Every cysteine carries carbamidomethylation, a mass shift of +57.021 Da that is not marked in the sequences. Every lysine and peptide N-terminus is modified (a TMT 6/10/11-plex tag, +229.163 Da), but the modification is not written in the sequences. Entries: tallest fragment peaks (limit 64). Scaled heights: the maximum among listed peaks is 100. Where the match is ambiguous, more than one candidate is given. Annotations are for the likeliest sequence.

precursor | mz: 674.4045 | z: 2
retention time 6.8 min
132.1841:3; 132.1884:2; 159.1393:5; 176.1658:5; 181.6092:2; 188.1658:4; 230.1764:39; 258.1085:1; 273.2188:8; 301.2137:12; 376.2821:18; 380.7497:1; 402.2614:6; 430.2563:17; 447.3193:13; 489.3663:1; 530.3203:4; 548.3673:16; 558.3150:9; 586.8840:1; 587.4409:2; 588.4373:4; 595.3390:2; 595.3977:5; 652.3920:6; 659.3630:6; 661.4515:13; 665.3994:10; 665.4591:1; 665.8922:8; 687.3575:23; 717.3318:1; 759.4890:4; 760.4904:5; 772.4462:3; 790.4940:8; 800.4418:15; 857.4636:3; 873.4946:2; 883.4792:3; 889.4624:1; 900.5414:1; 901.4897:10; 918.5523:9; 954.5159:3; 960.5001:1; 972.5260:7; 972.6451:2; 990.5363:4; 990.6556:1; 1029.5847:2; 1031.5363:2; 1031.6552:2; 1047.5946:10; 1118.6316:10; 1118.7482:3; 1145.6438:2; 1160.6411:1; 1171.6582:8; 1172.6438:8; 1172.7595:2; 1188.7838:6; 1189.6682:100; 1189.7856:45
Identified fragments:
376.28,y1 +K
447.32,y2 +A
548.37,y3 +T
661.45,y4 +L
790.49,y5 +E
918.55,y6 +Q
1047.59,y7 +E
301.21,b1 +A
430.26,b2 +E
558.32,b3 +Q
687.36,b4 +E
800.44,b5 +L
901.49,b6 +T
972.53,b7 +A
900.54,y6-H2O
1029.58,y7-H2O
883.48,b6-H2O
954.52,b7-H2O
273.22,a1
402.26,a2
530.32,a3
659.36,a4
772.45,a5
873.49,a6
665.40,parent-H2O++
665.89,parent-NH3++
Matches:
1. AEQELTAK (99%)
PTMs: only the fixed ones | Formula: C53[13C]8H104N12[15N]2O19 | Theoretical neutral mass: 1346.7811 Da | Precursor error: +9.9 ppm | Bonds covered: 7 of 7 | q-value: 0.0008 | Protein: Glycerol-3-phosphate transporter (glpT, P08194) | Residues: 235-242 | Protein's organism: Escherichia coli | Measured neutral mass: 1346.794 Da

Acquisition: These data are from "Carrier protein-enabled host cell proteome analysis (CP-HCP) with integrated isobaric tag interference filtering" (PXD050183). In terms of species, the sample is from Escherichia coli. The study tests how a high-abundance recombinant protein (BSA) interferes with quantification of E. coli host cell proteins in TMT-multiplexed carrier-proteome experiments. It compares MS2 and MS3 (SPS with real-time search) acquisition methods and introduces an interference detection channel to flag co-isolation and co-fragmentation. Sample conditions: strain: DH5-alpha; material: cell lysate digest; medium: LB broth. Enzymatic digestion was performed using trypsin. Precursors were fragmented using HCD; instrument: Orbitrap Fusion.